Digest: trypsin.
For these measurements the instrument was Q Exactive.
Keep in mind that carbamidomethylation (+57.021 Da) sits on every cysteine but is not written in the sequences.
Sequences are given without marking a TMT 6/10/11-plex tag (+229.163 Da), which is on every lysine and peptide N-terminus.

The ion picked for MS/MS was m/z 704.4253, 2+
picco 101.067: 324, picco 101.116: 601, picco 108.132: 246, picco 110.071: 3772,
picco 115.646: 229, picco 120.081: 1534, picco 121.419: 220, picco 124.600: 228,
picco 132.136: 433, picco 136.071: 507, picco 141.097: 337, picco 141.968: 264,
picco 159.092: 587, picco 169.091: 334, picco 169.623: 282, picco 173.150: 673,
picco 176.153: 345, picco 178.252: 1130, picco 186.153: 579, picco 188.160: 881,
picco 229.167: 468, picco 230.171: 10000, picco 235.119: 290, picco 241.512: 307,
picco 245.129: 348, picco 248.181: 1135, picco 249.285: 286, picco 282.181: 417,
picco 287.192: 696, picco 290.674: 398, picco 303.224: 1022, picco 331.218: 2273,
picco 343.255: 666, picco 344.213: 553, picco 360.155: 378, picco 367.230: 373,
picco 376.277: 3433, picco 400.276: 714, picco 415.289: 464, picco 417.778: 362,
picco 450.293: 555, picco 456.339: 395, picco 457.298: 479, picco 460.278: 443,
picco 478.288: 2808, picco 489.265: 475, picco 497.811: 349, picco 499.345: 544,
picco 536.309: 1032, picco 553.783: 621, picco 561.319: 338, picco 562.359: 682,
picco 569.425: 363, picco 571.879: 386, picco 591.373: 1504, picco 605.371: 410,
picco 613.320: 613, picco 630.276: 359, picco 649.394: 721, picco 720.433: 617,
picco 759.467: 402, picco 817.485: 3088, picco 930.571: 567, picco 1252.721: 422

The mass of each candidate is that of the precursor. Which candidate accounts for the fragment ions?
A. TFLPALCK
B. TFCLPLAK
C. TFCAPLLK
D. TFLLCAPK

A - TFLPALCK. b and y ions with a match: 10 for A, 4 for B, 4 for C and 6 for D.

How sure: 99%
Fragment assignments: imm. F (120.081), tag ion (230.171), internal-LPA (282.181), a1+ (303.224), b1+ (331.218), y1+ (376.277), a2+ (450.293), b2-H2O+ (460.278), b2+ (478.288), y2+ (536.309), b3+ (591.373), y3+ (649.394), y4+ (720.433), b5+ (759.467), y5+ (817.485), y6+ (930.571)